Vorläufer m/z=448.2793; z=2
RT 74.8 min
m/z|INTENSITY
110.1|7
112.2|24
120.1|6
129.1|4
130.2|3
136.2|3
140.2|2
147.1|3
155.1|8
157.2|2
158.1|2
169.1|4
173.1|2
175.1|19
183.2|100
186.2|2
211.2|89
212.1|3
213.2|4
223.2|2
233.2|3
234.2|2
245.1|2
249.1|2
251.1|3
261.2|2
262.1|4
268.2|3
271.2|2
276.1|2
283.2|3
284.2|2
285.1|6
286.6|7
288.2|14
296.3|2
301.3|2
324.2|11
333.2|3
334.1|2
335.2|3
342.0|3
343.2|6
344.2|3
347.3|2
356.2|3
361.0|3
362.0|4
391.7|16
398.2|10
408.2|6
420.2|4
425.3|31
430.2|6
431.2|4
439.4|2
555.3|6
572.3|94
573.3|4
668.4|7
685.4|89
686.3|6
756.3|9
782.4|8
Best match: (+26.02)-LAIFHLR, 75%; something unlisted, 25%
Neutral mass: 894.544 Da
Interpreted peaks: 110.1 (Imm-H); 112.2 (a1); 120.1 (Imm-F); 140.2 (b1); 158.1 (y1-NH3); 175.1 (y1); 183.2 (a2); 211.2 (b2); 271.2 (y2-NH3); 288.2 (y2); 296.3 (a3); 324.2 (b3); 408.2 (y3-NH3); 425.3 (y3); 555.3 (y4-NH3); 572.3 (y4); 573.3 (y4 13C); 668.4 (y5-NH3); 685.4 (y5); 686.3 (y5 13C); 756.3 (y6)

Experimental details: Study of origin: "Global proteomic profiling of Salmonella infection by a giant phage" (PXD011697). Organism(s): Salmonella phage SPN3US. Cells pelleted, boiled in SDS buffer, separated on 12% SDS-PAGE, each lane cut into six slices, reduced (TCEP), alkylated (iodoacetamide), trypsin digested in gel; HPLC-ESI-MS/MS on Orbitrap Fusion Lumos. Experimental condition: material: cells; medium: M9CA medium with glucose. Proteolysis: trypsin. Instrument | Orbitrap Fusion Lumos. Fragments were measured at unit resolution, so match them within 0.5 m/z.